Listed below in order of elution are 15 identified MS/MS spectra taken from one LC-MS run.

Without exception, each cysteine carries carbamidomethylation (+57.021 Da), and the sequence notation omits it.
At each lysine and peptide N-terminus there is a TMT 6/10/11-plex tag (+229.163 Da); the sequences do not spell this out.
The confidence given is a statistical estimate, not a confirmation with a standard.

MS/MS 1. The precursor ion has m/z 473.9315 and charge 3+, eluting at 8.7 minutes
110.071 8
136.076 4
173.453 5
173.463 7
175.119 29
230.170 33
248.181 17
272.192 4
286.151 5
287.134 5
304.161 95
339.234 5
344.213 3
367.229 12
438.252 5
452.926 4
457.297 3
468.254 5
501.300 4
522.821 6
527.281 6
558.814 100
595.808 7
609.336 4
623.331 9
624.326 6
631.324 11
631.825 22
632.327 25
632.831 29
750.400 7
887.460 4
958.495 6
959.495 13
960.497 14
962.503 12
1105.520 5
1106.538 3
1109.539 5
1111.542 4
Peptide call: HYNKDER
Certainty: 0.90
Could also be: none in contention
Calculated monoisotopic mass: 1418.7672 Da; Bond coverage: 4 of 6; Residues whose order the peaks leave open: Y2-K4
Fragment matches: immonium H (110.071), immonium Y (136.076), y1 (175.119), whole tag (230.170), y2-H2O (286.151), y2-NH3 (287.134), y2 (304.161), a1 (339.234), b1 (367.229), parent-NH3^3 (468.254), b4^2 (501.300), y6^2 (527.281), b5^2 (558.814), b6^2 (623.331), internal-YNKD (750.400)

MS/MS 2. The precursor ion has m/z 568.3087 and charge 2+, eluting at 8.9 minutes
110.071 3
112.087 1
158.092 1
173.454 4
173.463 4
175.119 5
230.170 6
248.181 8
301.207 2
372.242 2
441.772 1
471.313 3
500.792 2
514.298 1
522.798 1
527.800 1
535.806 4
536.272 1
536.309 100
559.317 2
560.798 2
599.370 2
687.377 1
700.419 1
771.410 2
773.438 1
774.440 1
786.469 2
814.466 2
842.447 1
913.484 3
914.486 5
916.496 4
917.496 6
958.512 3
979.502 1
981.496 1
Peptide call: AAVQTNM[Oxidation]R
Certainty: 0.90
Could also be: none in contention
Calculated monoisotopic mass: 1134.6018 Da; Bond coverage: 7 of 7; Residues whose order the peaks leave open: none
Fragment matches: immonium R-NH3 (112.087), y1-NH3 (158.092), y1 (175.119), whole tag (230.170), b1 (301.207), b2 (372.242), b3 (471.313), parent-CH4SO^2 (536.309), b4 (599.370), b5 (700.419), y7-CH4SO (771.410), a6 (786.469), b6 (814.466)

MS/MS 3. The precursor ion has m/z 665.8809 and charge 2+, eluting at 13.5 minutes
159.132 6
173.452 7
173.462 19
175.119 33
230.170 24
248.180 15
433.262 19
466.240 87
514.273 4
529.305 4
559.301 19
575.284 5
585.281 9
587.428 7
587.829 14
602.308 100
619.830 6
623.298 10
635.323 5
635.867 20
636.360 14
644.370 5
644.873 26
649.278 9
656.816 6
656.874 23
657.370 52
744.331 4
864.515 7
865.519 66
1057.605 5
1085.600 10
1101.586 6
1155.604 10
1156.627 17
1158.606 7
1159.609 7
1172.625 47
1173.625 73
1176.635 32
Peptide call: KYDGYAR
Certainty: 0.85
Could also be: none in contention
Calculated monoisotopic mass: 1329.7447 Da; Bond coverage: 4 of 6; Residues whose order the peaks leave open: Y2-D3, G4-Y5
Fragment matches: y1 (175.119), whole tag (230.170), y4 (466.240), b1 (587.428), parent-H2O^2 (656.874), parent-NH3^2 (657.370), y6 (744.331), b3 (865.519), a5 (1057.605), b5 (1085.600)

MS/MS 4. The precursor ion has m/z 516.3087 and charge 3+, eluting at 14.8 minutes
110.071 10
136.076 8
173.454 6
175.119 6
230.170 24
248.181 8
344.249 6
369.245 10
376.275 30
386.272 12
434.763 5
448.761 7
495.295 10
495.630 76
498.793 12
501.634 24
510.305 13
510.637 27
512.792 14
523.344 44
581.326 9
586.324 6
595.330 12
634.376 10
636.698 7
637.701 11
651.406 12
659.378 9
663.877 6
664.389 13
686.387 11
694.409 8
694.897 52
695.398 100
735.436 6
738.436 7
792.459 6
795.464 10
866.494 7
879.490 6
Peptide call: RPPTAGSQFK
Certainty: 0.99
Could also be: none in contention
Calculated monoisotopic mass: 1545.9033 Da; Bond coverage: 7 of 9; Residues whose order the peaks leave open: P2-T4
Fragment matches: whole tag (230.170), y1 (376.275), b1 (386.272), b7^2 (448.761), parent-H2O^3 (510.305), parent-NH3^3 (510.637), b8^2 (512.792), y2 (523.344), y9^2 (581.326), b9^2 (586.324), y3-NH3 (634.376), y3 (651.406), b5-NH3 (735.436), y4 (738.436), b6-NH3 (792.459), y5 (795.464), y6 (866.494), b7-NH3 (879.490)

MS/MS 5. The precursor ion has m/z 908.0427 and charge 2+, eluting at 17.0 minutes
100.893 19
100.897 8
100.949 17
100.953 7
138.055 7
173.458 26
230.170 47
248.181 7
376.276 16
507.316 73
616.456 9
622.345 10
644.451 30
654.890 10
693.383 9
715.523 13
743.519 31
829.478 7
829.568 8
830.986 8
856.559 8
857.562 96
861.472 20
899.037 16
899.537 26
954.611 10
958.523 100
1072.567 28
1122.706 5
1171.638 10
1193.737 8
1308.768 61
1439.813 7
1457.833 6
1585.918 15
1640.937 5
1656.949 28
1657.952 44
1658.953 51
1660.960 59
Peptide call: GKVNPPAADMK
Certainty: 0.99
Could also be: none in contention
Calculated monoisotopic mass: 1814.0693 Da; Bond coverage: 8 of 10; Residues whose order the peaks leave open: G1-K2, P6-A7
Fragment matches: whole tag (230.170), y1 (376.276), y2 (507.316), a2 (616.456), y3 (622.345), b2 (644.451), b9^2 (654.890), y4 (693.383), a3 (715.523), b3 (743.519), a4 (829.568), b4 (857.562), y6 (861.472), parent-H2O^2 (899.037), parent-NH3^2 (899.537), b5 (954.611), y7 (958.523), y8 (1072.567), b7 (1122.706), y9 (1171.638), b8 (1193.737), b9 (1308.768), b10 (1439.813)

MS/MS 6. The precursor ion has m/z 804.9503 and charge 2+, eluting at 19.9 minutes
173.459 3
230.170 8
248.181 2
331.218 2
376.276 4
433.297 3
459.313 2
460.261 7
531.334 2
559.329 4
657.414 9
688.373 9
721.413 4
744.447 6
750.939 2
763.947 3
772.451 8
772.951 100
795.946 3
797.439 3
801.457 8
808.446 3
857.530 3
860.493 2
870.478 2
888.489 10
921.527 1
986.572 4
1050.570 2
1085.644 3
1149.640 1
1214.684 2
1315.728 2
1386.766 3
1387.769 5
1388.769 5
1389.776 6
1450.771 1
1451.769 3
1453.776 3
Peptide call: TEVELSPTM[Oxidation]K
Certainty: 0.99
Could also be: none in contention
Calculated monoisotopic mass: 1607.8846 Da; Bond coverage: 7 of 9; Residues whose order the peaks leave open: P7-M9
Fragment matches: whole tag (230.170), b1 (331.218), y1 (376.276), y2-CH4SO (459.313), b2 (460.261), a3 (531.334), b3 (559.329), y4-CH4SO (657.414), b4 (688.373), y4 (721.413), y5-CH4SO (744.447), parent-CH4SO^2 (772.951), parent-H2O^2 (795.946), b5 (801.457), y5 (808.446), y6-CH4SO (857.530), a6 (860.493), b6-H2O (870.478), b6 (888.489), y6 (921.527), y7-CH4SO (986.572), y7 (1050.570), y8-CH4SO (1085.644), y8 (1149.640), y9-CH4SO (1214.684)

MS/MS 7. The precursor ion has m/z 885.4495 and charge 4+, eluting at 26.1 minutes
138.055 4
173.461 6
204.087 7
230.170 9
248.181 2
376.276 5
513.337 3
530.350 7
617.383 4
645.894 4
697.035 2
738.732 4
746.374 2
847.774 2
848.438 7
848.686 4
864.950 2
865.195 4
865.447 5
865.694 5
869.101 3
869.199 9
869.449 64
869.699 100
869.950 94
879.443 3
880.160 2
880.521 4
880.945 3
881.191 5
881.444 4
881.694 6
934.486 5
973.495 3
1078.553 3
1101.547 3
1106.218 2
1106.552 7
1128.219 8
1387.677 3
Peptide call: CQEVINWLDRNQM[Oxidation]AEKDEYEHK
Certainty: 0.90
Could also be: none in contention
Calculated monoisotopic mass: 3537.7589 Da; Bond coverage: 6 of 21; Residues whose order the peaks leave open: C1-V4, I5-N6, W7-D9, R10-D17, E18-E20
Fragment matches: whole tag (230.170), y1 (376.276), y2 (513.337), b4 (746.374), b17^3 (869.101), parent-CH4SO^4 (869.449), parent-CH4SO^4 M+1 (869.699), parent-CH4SO^4 M+2 (869.950), parent-H2O^4 (880.945), parent-NH3^4 (881.191), parent-NH3^4 M+1 (881.444), parent-NH3^4 M+2 (881.694), y5 (934.486), b6 (973.495), b9 (1387.677)

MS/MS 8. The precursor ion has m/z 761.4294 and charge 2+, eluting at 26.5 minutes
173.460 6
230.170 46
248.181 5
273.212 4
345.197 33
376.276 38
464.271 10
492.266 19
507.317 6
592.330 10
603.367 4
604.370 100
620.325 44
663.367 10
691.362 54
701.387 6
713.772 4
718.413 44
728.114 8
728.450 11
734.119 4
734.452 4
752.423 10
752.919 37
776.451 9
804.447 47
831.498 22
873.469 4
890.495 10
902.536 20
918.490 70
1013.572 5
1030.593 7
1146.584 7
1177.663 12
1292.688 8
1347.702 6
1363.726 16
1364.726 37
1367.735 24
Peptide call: DFQALNPMK
Certainty: 0.99
Could also be: none in contention
Calculated monoisotopic mass: 1520.8427 Da; Bond coverage: 8 of 8; Residues whose order the peaks leave open: none
Fragment matches: whole tag (230.170), b1 (345.197), y1 (376.276), a2 (464.271), b2 (492.266), y2 (507.317), a3 (592.330), y3 (604.370), b3 (620.325), a4 (663.367), b4 (691.362), y4-NH3 (701.387), y4 (718.413), parent-H2O^2 (752.423), parent-NH3^2 (752.919), a5 (776.451), b5 (804.447), y5 (831.498), a6 (890.495), y6 (902.536), b6 (918.490), y7-NH3 (1013.572), y7 (1030.593), b8 (1146.584), y8 (1177.663)

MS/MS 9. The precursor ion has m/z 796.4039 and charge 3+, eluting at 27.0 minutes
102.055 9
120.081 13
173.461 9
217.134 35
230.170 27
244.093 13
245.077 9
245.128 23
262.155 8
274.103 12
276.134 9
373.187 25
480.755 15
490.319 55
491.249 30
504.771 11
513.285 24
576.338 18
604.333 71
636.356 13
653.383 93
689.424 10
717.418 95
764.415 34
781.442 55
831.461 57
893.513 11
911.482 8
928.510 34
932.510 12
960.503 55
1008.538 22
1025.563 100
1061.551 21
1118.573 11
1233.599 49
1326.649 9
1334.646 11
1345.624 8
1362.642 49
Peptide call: TCLLNETGDEPFQYKN
Certainty: 0.99
Could also be: none in contention
Calculated monoisotopic mass: 2386.1881 Da; Bond coverage: 13 of 15; Residues whose order the peaks leave open: T1-C2, K15-N16
Fragment matches: immonium E (102.055), immonium F (120.081), internal-PF-CO (217.134), whole tag (230.170), internal-NE (244.093), internal-DE (245.077), internal-PF (245.128), internal-TGD (274.103), internal-FQ (276.134), internal-PFQ (373.187), y2 (490.319), b2 (491.249), y6-NH3^2 (504.771), y6^2 (513.285), a3 (576.338), b3 (604.333), y3-NH3 (636.356), y3 (653.383), a4 (689.424), b4 (717.418), y4-NH3 (764.415), y4 (781.442), b5 (831.461), internal-PFQYK (893.513), y5-NH3 (911.482), y5 (928.510), a6 (932.510), b6 (960.503), y6-NH3 (1008.538), y6 (1025.563), b7 (1061.551), b8 (1118.573), b9 (1233.599), y9 (1326.649), a10 (1334.646), b10-NH3 (1345.624), b10 (1362.642)

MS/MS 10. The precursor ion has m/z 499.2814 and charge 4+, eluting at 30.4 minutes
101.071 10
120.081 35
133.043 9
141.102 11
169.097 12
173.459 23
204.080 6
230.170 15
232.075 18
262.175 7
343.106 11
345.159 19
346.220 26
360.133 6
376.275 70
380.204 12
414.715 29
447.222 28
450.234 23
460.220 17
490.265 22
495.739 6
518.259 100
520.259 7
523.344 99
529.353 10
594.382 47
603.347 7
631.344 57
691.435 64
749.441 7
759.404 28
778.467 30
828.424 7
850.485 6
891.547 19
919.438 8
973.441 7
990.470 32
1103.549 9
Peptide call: GCALQCAILSPAFK
Certainty: 0.99
Could also be: none in contention
Calculated monoisotopic mass: 1993.0895 Da; Bond coverage: 12 of 13; Residues whose order the peaks leave open: G1-C2
Fragment matches: immonium Q (101.071), immonium F (120.081), immonium C(cam) (133.043), internal-PA-CO (141.102), internal-PA (169.097), internal-CA-CO (204.080), whole tag (230.170), internal-CA (232.075), y2^2 (262.175), internal-CAL (345.159), y4^2 (346.220), internal-QCA (360.133), y1 (376.275), b2 (447.222), a3 (490.265), b3 (518.259), y2 (523.344), y3 (594.382), a4 (603.347), b4 (631.344), y4 (691.435), b5 (759.404), y5 (778.467), y6 (891.547), b6 (919.438), b7-NH3 (973.441), b7 (990.470), b8 (1103.549)

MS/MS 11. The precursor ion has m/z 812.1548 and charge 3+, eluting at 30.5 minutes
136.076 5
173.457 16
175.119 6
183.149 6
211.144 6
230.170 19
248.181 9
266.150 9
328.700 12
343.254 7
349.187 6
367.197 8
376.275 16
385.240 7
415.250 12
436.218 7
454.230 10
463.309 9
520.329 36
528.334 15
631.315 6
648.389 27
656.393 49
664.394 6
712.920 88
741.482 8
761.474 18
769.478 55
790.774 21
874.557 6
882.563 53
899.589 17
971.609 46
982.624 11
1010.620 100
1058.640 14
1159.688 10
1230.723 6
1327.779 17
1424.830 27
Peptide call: GQIQLLQPPATSPLLQGSK
Certainty: 0.99
Could also be: none in contention
Calculated monoisotopic mass: 2433.4361 Da; Bond coverage: 17 of 18; Residues whose order the peaks leave open: G1-Q2
Fragment matches: internal-PL-CO (183.149), internal-PL (211.144), whole tag (230.170), internal-PPA (266.150), internal-PPAT (367.197), y1 (376.275), b2 (415.250), internal-PPATS (454.230), y2 (463.309), y3 (520.329), b3 (528.334), y4 (648.389), b4 (656.393), y11^2 (664.394), y12^2 (712.920), a5 (741.482), y5 (761.474), b5 (769.478), y6 (874.557), b6 (882.563), y7 (971.609), a7 (982.624), b7 (1010.620), y8 (1058.640), y9 (1159.688), y10 (1230.723), y11 (1327.779), y12 (1424.830)

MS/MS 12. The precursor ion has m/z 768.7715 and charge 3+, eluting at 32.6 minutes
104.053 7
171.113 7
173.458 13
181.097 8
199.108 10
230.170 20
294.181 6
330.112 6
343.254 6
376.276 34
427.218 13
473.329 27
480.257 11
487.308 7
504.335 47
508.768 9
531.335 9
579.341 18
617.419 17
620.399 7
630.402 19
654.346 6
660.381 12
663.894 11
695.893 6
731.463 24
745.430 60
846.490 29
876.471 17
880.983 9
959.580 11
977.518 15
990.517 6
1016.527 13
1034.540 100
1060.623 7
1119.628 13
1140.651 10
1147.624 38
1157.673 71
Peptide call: LSTVDMTGIPTLDNLQK
Certainty: 0.99
Could also be: none in contention
Calculated monoisotopic mass: 2303.2812 Da; Bond coverage: 15 of 16; Residues whose order the peaks leave open: S2-T3
Fragment matches: immonium M (104.053), internal-GI (171.113), internal-PT-H2O (181.097), internal-PT (199.108), whole tag (230.170), b1 (343.254), y1 (376.276), internal-PTLD (427.218), y2-NH3 (487.308), y2 (504.335), b3 (531.335), y8^2 (579.341), y3 (617.419), b4 (630.402), internal-PTLDNL (654.346), y4 (731.463), b5 (745.430), y5 (846.490), b6 (876.471), y6 (959.580), b7 (977.518), b8-H2O (1016.527), b8 (1034.540), y7 (1060.623), a9 (1119.628), y8-NH3 (1140.651), b9 (1147.624), y8 (1157.673)

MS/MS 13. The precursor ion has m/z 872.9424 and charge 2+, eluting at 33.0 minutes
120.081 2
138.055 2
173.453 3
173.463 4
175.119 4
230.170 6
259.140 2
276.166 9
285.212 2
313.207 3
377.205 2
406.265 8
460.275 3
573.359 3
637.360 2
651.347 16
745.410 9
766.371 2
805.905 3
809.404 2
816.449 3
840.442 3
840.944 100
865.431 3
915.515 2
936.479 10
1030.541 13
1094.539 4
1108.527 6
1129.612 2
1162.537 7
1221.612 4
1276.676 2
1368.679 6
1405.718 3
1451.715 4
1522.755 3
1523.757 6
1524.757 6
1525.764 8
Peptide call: M[Oxidation]FLGDAVDVFETR
Certainty: 0.99
Could also be: none in contention
Calculated monoisotopic mass: 1743.8705 Da; Bond coverage: 8 of 12; Residues whose order the peaks leave open: G4-D5, A6-V7, V9-E11
Fragment matches: immonium F (120.081), y1 (175.119), whole tag (230.170), y2-NH3 (259.140), y2 (276.166), b1 (377.205), b2-CH4SO (460.275), b3-CH4SO (573.359), b3 (637.360), y5 (651.347), b5-CH4SO (745.410), y6 (766.371), b5 (809.404), b6-CH4SO (816.449), parent-CH4SO^2 (840.944), b7-CH4SO (915.515), y8 (936.479), b8-CH4SO (1030.541), b8 (1094.539), y10 (1108.527), b9-CH4SO (1129.612), y11 (1221.612), b10-CH4SO (1276.676), y12 (1368.679), b11-CH4SO (1405.718), b11-H2O (1451.715)

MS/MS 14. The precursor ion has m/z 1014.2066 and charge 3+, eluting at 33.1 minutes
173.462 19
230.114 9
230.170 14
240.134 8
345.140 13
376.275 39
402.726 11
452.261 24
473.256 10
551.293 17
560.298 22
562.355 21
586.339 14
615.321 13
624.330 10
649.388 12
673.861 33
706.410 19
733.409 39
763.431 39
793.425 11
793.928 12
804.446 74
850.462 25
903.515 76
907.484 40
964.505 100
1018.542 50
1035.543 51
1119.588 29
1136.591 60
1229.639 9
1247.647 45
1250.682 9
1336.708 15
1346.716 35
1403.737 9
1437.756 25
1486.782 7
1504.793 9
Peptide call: QDLFAVDTQVGTVTSLTAGGSGGSWK
Certainty: 0.99
Could also be: none in contention
Calculated monoisotopic mass: 3039.5919 Da; Bond coverage: 23 of 25; Residues whose order the peaks leave open: Q1-D2, S15-L16
Fragment matches: internal-TQ (230.114), whole tag (230.170), internal-DTQ (345.140), y1 (376.275), b2 (473.256), y2 (562.355), b3 (586.339), y3 (649.388), y4 (706.410), b4 (733.409), y5 (763.431), b5 (804.446), y6 (850.462), b6 (903.515), y7 (907.484), y8 (964.505), b7 (1018.542), y9 (1035.543), b8 (1119.588), y10 (1136.591), b9-H2O (1229.639), b9 (1247.647), y12 (1336.708), b10 (1346.716), b11 (1403.737), y13 (1437.756), b12-H2O (1486.782), b12 (1504.793)

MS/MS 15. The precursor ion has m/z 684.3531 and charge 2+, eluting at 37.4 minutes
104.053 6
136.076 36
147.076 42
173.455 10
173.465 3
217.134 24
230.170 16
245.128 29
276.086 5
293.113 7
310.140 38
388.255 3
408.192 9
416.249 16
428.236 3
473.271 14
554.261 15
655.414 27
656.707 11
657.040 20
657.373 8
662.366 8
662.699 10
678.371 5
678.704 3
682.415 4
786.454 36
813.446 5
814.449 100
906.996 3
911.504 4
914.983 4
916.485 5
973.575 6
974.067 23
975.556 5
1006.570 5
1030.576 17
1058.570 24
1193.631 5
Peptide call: WGPLMPFYQ
Certainty: 0.99
Could also be: none in contention
Calculated monoisotopic mass: 1366.6947 Da; Bond coverage: 6 of 8; Residues whose order the peaks leave open: P3-M5
Fragment matches: immonium M (104.053), immonium Y (136.076), y1 (147.076), internal-PF-CO (217.134), whole tag (230.170), internal-PF (245.128), y2-NH3 (293.113), y2 (310.140), a1 (388.255), internal-PFY (408.192), b1 (416.249), b2 (473.271), y4 (554.261), a5 (786.454), b5 (814.449), b6 (911.504), a7 (1030.576), b7 (1058.570)

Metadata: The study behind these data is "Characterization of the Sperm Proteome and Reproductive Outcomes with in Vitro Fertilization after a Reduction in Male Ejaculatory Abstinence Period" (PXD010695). The sample was obtained from Homo sapiens. Sperm proteins digested with trypsin; label-free LC-MS/MS proteomics and analysis of lysine modifications (trimethyl, butyryl, propionyl, malonyl). Experimental condition: material: sperm from semen; clinical group: normal. Peptides were produced with trypsin as the protease. Instrument used: Orbitrap Fusion. Fragmentation used: HCD.